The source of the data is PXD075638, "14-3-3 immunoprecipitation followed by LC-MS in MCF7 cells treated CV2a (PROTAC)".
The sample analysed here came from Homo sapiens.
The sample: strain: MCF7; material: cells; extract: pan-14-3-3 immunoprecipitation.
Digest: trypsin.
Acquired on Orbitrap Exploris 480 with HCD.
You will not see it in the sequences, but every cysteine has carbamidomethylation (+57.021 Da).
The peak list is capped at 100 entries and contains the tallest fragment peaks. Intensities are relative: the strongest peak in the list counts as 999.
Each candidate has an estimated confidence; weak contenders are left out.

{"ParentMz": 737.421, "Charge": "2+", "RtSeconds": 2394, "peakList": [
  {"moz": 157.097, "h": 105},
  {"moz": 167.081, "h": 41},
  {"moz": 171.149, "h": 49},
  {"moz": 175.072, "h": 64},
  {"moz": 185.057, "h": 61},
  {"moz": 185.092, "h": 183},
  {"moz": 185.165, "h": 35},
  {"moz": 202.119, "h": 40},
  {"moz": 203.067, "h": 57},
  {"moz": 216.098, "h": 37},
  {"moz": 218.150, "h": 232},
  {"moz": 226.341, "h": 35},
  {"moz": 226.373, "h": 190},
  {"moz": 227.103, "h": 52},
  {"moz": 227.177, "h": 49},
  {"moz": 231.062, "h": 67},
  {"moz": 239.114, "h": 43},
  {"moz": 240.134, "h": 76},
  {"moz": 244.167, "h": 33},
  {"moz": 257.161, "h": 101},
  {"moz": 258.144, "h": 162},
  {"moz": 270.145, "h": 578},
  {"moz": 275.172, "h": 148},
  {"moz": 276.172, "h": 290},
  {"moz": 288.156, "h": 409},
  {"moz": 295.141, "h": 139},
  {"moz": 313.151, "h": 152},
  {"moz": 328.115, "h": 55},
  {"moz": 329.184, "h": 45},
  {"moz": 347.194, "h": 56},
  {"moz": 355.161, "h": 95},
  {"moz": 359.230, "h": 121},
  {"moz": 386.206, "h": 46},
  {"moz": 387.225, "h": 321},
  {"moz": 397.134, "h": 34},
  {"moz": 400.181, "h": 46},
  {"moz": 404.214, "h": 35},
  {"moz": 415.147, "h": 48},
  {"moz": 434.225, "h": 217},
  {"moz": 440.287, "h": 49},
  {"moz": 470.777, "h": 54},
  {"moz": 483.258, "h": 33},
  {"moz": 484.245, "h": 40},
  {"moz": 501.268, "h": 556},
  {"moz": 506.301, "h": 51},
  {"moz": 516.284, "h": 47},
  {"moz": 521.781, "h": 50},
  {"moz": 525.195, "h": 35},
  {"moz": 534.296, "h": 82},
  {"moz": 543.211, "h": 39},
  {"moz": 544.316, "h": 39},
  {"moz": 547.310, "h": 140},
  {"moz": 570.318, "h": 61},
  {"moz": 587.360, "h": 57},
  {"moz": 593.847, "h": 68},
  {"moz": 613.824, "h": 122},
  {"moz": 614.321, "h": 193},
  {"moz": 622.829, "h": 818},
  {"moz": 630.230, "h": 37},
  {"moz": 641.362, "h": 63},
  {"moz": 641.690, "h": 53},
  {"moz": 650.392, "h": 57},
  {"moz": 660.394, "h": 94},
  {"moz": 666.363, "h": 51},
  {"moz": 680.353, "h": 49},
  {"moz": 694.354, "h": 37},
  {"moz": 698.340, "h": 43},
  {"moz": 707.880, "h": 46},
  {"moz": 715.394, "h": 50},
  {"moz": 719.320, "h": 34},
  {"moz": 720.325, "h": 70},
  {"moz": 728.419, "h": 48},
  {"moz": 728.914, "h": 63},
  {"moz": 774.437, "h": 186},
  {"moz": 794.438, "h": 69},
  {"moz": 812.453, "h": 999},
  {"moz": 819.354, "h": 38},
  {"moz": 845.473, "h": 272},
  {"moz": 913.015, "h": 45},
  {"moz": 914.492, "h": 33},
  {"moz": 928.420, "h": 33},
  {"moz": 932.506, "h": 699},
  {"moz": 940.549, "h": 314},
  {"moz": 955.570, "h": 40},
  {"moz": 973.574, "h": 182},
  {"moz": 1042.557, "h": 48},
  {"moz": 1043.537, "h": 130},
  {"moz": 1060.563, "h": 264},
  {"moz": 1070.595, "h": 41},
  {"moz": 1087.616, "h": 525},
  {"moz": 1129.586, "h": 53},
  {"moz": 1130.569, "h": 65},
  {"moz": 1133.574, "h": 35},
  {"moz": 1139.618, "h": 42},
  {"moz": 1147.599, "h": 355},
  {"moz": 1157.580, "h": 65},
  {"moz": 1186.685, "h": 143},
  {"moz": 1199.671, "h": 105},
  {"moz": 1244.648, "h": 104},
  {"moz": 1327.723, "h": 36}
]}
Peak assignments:
  275.172 y2 +QK
  404.214 y3 +E
  501.268 y4 +P
  715.394 y6 +TL
  812.453 y7 +P
  940.549 y8 +K
  470.777 y8++
  1087.616 y9 +F
  544.316 y9++
  1186.685 y10 +V
  593.847 y10++
  650.392 y11++ +L
  175.072 b2 +SS
  288.156 b3 +L
  387.225 b4 +V
  534.296 b5 +F
  973.574 b9
  1199.671 b11 +PE
  1327.723 b12 +Q
  257.161 y2-H2O
  258.144 y2-NH3
  386.206 y3-H2O
  483.258 y4-H2O
  484.245 y4-NH3
  794.438 y7-H2O
  1070.595 y9-NH3
  270.145 b3-H2O
  516.284 b5-H2O
  955.570 b9-H2O
  359.230 a4
  506.301 a5
  728.419 p-H2O++
  728.914 p-NH3++
  227.103 internal PE
  276.172 internal FK
  355.161 internal PEQ
  440.287 internal KPTL
Sequence: SSLVFKPTLPEQK - confident
Chemical formula: C68H112N16O20
Calculated monoisotopic mass: 1472.8239 Da
Bonds covered: 10 of 12
Stretches of unproven order: T8-L9